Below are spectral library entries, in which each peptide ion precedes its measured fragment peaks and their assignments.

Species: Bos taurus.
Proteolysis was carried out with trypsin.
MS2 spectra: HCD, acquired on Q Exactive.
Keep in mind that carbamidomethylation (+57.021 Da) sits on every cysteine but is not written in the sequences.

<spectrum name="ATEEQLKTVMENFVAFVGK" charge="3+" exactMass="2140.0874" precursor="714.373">
<mz_values>155.081 155.118 171.112 173.092 173.129 186.124 187.108 191.118 195.077 201.123 203.103 204.135 213.087 214.155 219.113 219.149 226.082 231.097 233.096 234.124 240.098 241.082 242.149 242.187 244.093 247.144 258.108 259.091 261.091 262.119 273.160 284.124 299.138 302.135 303.203 316.166 318.182 353.181 360.140 361.188 369.140 373.152 375.134 387.150 391.161 417.250 427.200 431.177 432.224 437.255 448.198 450.271 460.256 465.249 472.224 500.234 521.308 522.200 541.226 559.236 564.319 571.284 576.251 579.293 589.300 620.376 621.271 644.322 654.311 655.306 672.316 678.354 693.359 702.383 703.350 711.366 729.379 735.395 761.876 767.448 800.421 810.432 816.425 828.445 847.455 865.447 881.490 883.460 884.452 901.462 982.528 983.518 1000.538 1002.514 1010.532 1021.491 1131.582 1141.570 1241.643 1341.683</mz_values>
<intensity_values>0.37 0.06 0.07 0.37 0.15 0.17 0.06 0.12 0.06 0.07 0.17 1.00 0.12 0.07 0.22 0.20 0.11 0.25 0.11 0.14 0.13 0.25 0.06 0.12 0.15 0.16 0.15 0.14 0.21 0.12 0.09 0.36 0.05 0.11 0.78 0.05 0.42 0.05 0.08 0.18 0.32 0.08 0.11 0.22 0.08 0.05 0.06 0.13 0.09 0.07 0.05 0.58 0.06 0.05 0.08 0.07 0.91 0.06 0.07 0.19 0.05 0.05 0.06 0.08 0.09 0.65 0.09 0.06 0.10 0.06 0.20 0.06 0.05 0.06 0.09 0.08 0.08 0.09 0.06 0.29 0.08 0.06 0.05 0.05 0.07 0.12 0.28 0.23 0.08 0.31 0.17 0.10 0.15 0.05 0.23 0.07 0.09 0.14 0.09 0.06</intensity_values>
<ann>"b2-H2O" "" "int(VA)" "b2" "int(TV-CO)" "y2-H2O" "y2-NH3" "int(AF-CO)" "" "int(TV)" "int(TE-CO)" "y2" "int(TE-H2O)" "int(QL-CO)" "int(AF)" "int(FV-CO)" "int(EN-H2O)" "int(TE)" "int(ME-CO)" "int(NF-CO)" "int(EQ-H2O)" "int(EE-H2O)" "int(QL)" "int(LK)" "int(EN)" "int(FV)" "int(EQ)" "int(EE)" "int(ME)" "int(NF)" "" "b3-H2O" "" "b3" "y3" "" "int(FVA)" "" "int(TEE)" "int(NFV)" "int(EEQ-H2O)" "int(ENF-H2O)" "int(MEN)" "int(EEQ)" "int(ENF)" "int(VAFV)" "" "b4" "int(NFVA)" "" "" "y4" "int(KTVM)" "int(FVAF)" "" "int(EEQL)" "y5" "int(MENF)" "b5-H2O" "b5" "" "y10 2+" "" "" "" "y6" "" "a6" "b6-H2O" "" "b6" "" "" "" "" "" "" "y13 2+" "" "y7" "b7" "" "" "" "y15-NH3 2+" "" "y8" "b8-H2O" "" "b8" "b9-H2O" "" "b9" "" "y9" "" "b10" "y10" "" "y12"</ann>
</spectrum>
Certainty: 99%

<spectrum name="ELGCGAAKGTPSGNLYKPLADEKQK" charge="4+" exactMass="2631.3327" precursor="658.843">
<mz_values>183.149 184.072 185.092 190.065 197.129 200.139 209.140 211.144 215.139 218.060 218.150 220.108 225.123 237.135 239.150 240.134 243.133 244.165 249.160 254.151 257.160 258.144 259.104 275.081 275.171 282.181 285.156 289.096 292.166 299.172 331.233 351.166 356.157 394.716 397.210 403.268 408.189 417.154 441.245 452.217 458.272 464.761 469.241 486.270 499.197 521.269 526.252 528.807 529.306 532.310 563.305 563.640 565.636 570.234 574.629 587.286 602.271 606.527 606.782 610.334 631.296 631.550 632.302 641.275 647.340 654.345 703.313 718.376 725.061 752.405 758.390 760.402 764.394 771.401 778.734 782.419 783.409 795.927 797.415 808.376 826.387 831.446 835.434 835.939 836.444 841.417 844.453 878.945 879.453 900.443 908.961 909.455 910.492 923.485 927.437 928.514 1056.612 1059.486 1171.568 1219.662</mz_values>
<intensity_values>0.10 0.06 0.07 0.06 0.38 0.10 0.06 0.06 0.80 0.08 0.06 0.13 0.29 0.22 0.07 0.15 0.12 0.15 0.05 0.06 0.12 0.15 0.05 0.08 0.11 0.07 0.05 0.06 0.16 0.18 0.05 0.11 0.14 0.11 0.08 0.10 0.20 0.07 0.08 0.05 0.07 0.16 0.13 0.11 0.15 0.07 0.11 0.06 0.06 0.13 0.12 0.14 0.05 0.17 0.05 0.06 0.06 0.10 0.11 0.06 0.08 0.11 0.13 0.08 0.10 0.20 0.12 0.19 0.16 0.08 0.05 0.10 0.07 0.05 0.06 0.10 0.06 0.15 0.22 0.05 0.15 0.08 0.06 0.06 0.07 0.07 0.32 0.09 0.12 0.05 0.06 0.12 0.10 0.09 0.17 1.00 0.18 0.05 0.06 0.13</intensity_values>
<ann>"int(PL-CO)" "" "int(PS)" "int(GC-CO)" "" "int(AK)" "" "int(PL)" "a2" "int(GC)" "" "" "b2-H2O" "" "" "" "b2" "" "" "" "y2-H2O" "y2-NH3" "int(SGN)" "int(GCG)" "y2" "int(PLA)" "int(GNL)" "int(CGA)" "int(YK)" "" "" "" "int(PSGN)" "" "int(PLAD)" "y3" "" "" "" "" "" "y8 2+" "int(PSGNL)" "" "b5-H2O" "" "int(PLADE)" "y9 2+" "y9 2+ isotope" "y4" "y15 3+" "y15 3+ isotope" "" "b6-H2O" "" "" "" "" "" "y10 2+" "" "" "int(PSGNLY)" "b7-H2O" "y5" "p-H2O 4+" "" "y6" "y21 3+" "y13 2+" "" "" "" "" "" "" "" "y14 2+" "y23 3+" "" "b9-H2O" "y7" "y15-H2O 2+" "y15-NH3 2+" "y15-NH3 2+ isotope" "" "y15 2+" "" "" "" "" "" "y8-H2O" "y17 2+" "b10-H2O" "y8" "y9" "" "" "y10"</ann>
</spectrum>
Certainty: 99%

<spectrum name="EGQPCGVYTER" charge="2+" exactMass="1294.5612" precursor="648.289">
<mz_values>93.110 101.065 101.072 102.056 109.044 109.051 109.162 110.072 112.087 113.071 115.087 129.066 129.103 130.086 133.044 136.076 141.066 147.113 158.093 159.077 169.061 175.119 179.226 181.097 186.088 187.072 201.123 204.098 208.107 218.060 221.092 224.104 226.119 230.097 231.097 252.099 258.091 269.125 279.109 280.093 287.135 289.134 297.120 304.162 315.110 315.130 317.128 349.150 377.149 386.187 388.184 394.172 405.209 414.182 426.147 442.701 491.228 492.225 546.250 551.255 568.275 577.244 623.305 667.339 689.329 724.364 738.699 872.423 884.397 884.562 885.389 981.447</mz_values>
<intensity_values>0.04 0.03 0.95 0.08 0.02 0.07 0.03 0.08 0.03 0.03 0.22 0.31 0.19 0.03 0.13 0.06 0.14 0.04 0.05 0.03 0.52 0.37 0.02 0.05 0.77 0.04 0.03 0.13 0.03 0.05 0.03 0.04 0.03 0.21 0.04 0.05 0.21 0.09 0.03 0.07 0.07 0.04 0.32 0.09 0.07 0.10 0.08 0.08 0.03 0.15 0.04 0.06 0.19 0.09 0.03 0.06 0.41 0.05 0.10 0.03 0.38 0.05 0.03 0.09 0.03 0.45 0.03 0.04 0.38 0.05 0.16 1.00</intensity_values>
<ann>"" "" "Q immonium" "a1" "" "" "" "" "R-NH3 immonium" "" "" "" "" "" "C(cam) immonium" "Y immonium" "" "" "y1-NH3" "a2" "b2-H2O" "y1" "" "" "int(GQ)" "b2" "" "" "" "int(CG)" "" "" "int(QP)" "int(PC-CO)" "int(TE)" "" "int(PC)" "" "" "" "a3" "" "b3-H2O" "y2" "int(PCG)" "b3" "int(CGV)" "" "" "" "y3-NH3" "b4-H2O" "y3" "int(PCGV)" "" "y7 2+" "y8 2+" "" "y9-H2O 2+" "" "y4" "int(PCGVY)" "" "y5" "" "y6" "" "" "y7" "" "" "y8"</ann>
</spectrum>
Certainty: 99%

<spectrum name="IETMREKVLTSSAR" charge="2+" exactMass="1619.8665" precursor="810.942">
<mz_values>112.087 113.072 115.087 116.071 129.102 157.109 158.093 175.119 202.731 205.101 215.139 229.129 233.095 240.135 243.134 246.156 269.124 271.122 316.161 326.172 333.188 344.182 372.171 397.219 403.193 420.221 501.215 504.240 521.268 565.324 573.836 603.323 617.324 630.840 631.325 634.352 639.354 649.338 659.355 659.856 667.864 672.362 680.867 681.366 689.877 715.368 724.375 728.373 732.376 732.890 733.419 736.878 737.386 745.890 754.402 760.368 771.418 771.918 777.394 779.925 780.425 780.925 782.405 784.415 786.934 787.434 788.434 788.929 792.929 793.425 795.935 796.925 801.936 802.431 844.486 861.516 888.461 959.539 969.520 970.504 972.547 973.536 987.532 990.557 1072.612 1100.621 1129.633 1157.651 1183.643 1201.656 1260.674 1261.656 1288.705 1361.722 1375.731 1418.770 1446.760 1448.787 1463.790 1464.780</mz_values>
<intensity_values>0.05 0.02 0.05 0.02 0.02 0.03 0.09 0.38 0.02 0.03 0.14 0.05 0.02 0.03 0.18 0.04 0.02 0.03 0.05 0.04 0.03 0.10 0.04 0.03 0.04 0.06 0.03 0.03 0.11 0.04 0.04 0.03 0.02 0.04 0.11 0.16 0.06 0.02 0.02 0.02 0.04 0.03 0.03 0.17 0.63 0.02 0.03 0.02 0.04 0.03 0.17 0.03 0.03 0.07 0.03 0.07 0.02 0.02 0.03 0.05 0.06 0.13 0.03 0.03 0.02 0.03 0.03 0.34 0.05 0.13 0.08 0.02 0.41 1.00 0.02 0.18 0.06 0.04 0.02 0.03 0.05 0.03 0.06 0.22 0.03 0.05 0.07 0.02 0.03 0.03 0.04 0.02 0.02 0.06 0.02 0.10 0.10 0.02 0.04 0.08</intensity_values>
<ann>"R-NH3 immonium" "" "" "" "" "y1-H2O" "y1-NH3" "y1" "" "int(TM-CO)" "a2" "y2-NH3" "int(TM)" "" "b2" "y2" "" "" "y3-NH3" "b3-H2O" "y3" "b3" "" "" "y4-NH3" "y4" "" "y5-NH3" "y5" "y10-NH3 2+" "y10 2+" "" "y6-NH3" "y11-NH3 2+" "b5" "y6" "y11 2+" "" "" "" "" "" "y12-H2O 2+" "y12-NH3 2+" "y12 2+" "b13-NH3 2+" "" "" "a6" "" "y7" "" "" "y13-NH3 2+" "y13 2+" "b6" "" "" "" "" "" "" "" "" "" "" "" "" "" "" "" "" "p-H2O 2+" "p-NH3 2+" "y8-NH3" "y8" "b7" "a8" "b8-H2O" "b8-NH3" "y9-H2O" "y9-NH3" "b8" "y9" "a9" "b9" "y10-NH3" "" "b10-H2O" "b10" "y11-NH3" "" "b11" "y12-NH3" "b12" "a13" "b13" "" "" ""</ann>
</spectrum>
Certainty: 99%

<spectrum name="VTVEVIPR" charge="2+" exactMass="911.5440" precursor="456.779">
<mz_values>69.071 70.066 72.077 72.082 72.086 74.061 76.155 83.061 84.045 84.076 84.081 86.097 87.056 88.040 93.108 93.113 100.679 101.072 102.055 103.836 110.072 112.087 115.087 116.945 120.082 128.107 129.102 130.051 130.087 133.043 136.077 138.066 138.092 140.082 141.102 142.440 147.113 150.070 155.119 167.985 173.129 175.119 178.134 181.096 183.113 185.165 200.139 201.123 204.135 206.130 209.092 212.140 213.160 214.376 223.156 226.116 228.134 229.118 237.100 247.547 251.150 255.145 260.197 272.172 282.182 320.176 328.186 330.164 332.208 338.184 340.160 350.218 354.135 385.256 387.149 455.177 465.246 484.325 509.166 527.170 595.360 613.367 685.399 712.433 813.485</mz_values>
<intensity_values>0.02 0.52 0.04 1.00 0.02 0.06 0.02 0.04 0.19 0.02 0.39 0.67 0.04 0.02 0.03 0.02 0.01 0.04 0.11 0.01 0.49 0.02 0.04 0.02 0.02 0.14 0.28 0.03 0.18 0.02 0.02 0.04 0.04 0.02 0.03 0.02 0.14 0.01 0.04 0.02 0.40 0.07 0.04 0.02 0.18 0.04 0.06 0.27 0.05 0.02 0.04 0.03 0.02 0.01 0.18 0.03 0.02 0.12 0.02 0.02 0.19 0.18 0.03 0.14 0.04 0.02 0.05 0.02 0.02 0.02 0.02 0.04 0.05 0.07 0.02 0.02 0.06 0.19 0.03 0.06 0.03 0.23 0.02 0.19 0.08</intensity_values>
<ann>"" "P immonium" "" "V immonium" "" "T immonium" "" "" "E-H2O immonium" "" "" "L/I immonium" "" "" "" "" "" "" "E immonium" "" "" "R-NH3 immonium" "" "" "" "" "" "" "" "" "" "" "" "" "" "" "" "" "" "" "a2" "y1" "" "" "b2-H2O" "int(VI-CO)" "" "b2" "" "" "" "" "int(VI)" "" "" "" "" "int(VE)" "" "" "" "y2-NH3" "" "y2" "b3-H2O" "" "int(VEV)" "int(TVE)" "" "" "" "" "" "y3" "" "" "" "y4" "" "" "y5-H2O" "y5" "" "y6" "y7"</ann>
</spectrum>
Certainty: 99%

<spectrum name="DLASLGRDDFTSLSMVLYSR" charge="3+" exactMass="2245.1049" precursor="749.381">
<mz_values>158.092 171.076 173.129 175.120 183.114 185.166 191.085 201.105 201.124 203.122 219.080 225.095 229.119 245.125 249.160 262.151 270.146 294.320 300.156 311.139 318.149 337.207 342.169 369.177 387.191 389.556 425.214 493.212 530.831 538.300 564.255 587.275 610.284 637.367 669.401 669.829 715.342 725.325 730.856 768.409 845.419 854.422 855.439 857.440 864.427 873.923 930.480 943.448 961.438 968.527 973.980 1000.489 1009.502 1010.006 1055.551 1090.521 1156.599 1191.571 1220.158 1260.587 1278.603 1857.531</mz_values>
<intensity_values>0.05 0.04 0.09 0.18 0.05 0.04 0.09 0.05 1.00 0.04 0.11 0.03 0.54 0.09 0.04 0.12 0.05 0.04 0.11 0.04 0.07 0.04 0.05 0.08 0.06 0.04 0.43 0.04 0.05 0.56 0.06 0.06 0.04 0.53 0.09 0.04 0.06 0.04 0.05 0.35 0.06 0.05 0.80 0.08 0.05 0.08 0.06 0.24 0.10 0.11 0.17 0.08 0.13 0.28 0.12 0.13 0.05 0.08 0.05 0.15 0.11 0.05</intensity_values>
<ann>"y1-NH3" "" "" "y1" "" "" "int(SM-CO)" "" "a2" "" "int(SM)" "" "b2" "y2-NH3" "" "y2" "" "" "b3" "" "int(SMV)" "" "" "b4-H2O" "b4" "" "y3" "" "" "y4" "" "b11-H2O 2+" "" "y5" "" "" "" "" "b14-H2O 2+" "y6" "y14 2+" "" "y7" "" "" "y15 2+" "y16 2+" "b9" "" "y8" "y17 2+" "y18-H2O 2+" "y18 2+" "y18 2+ isotope" "y9" "b10" "y10" "b11" "" "b12-H2O" "b12" ""</ann>
</spectrum>
Certainty: 99%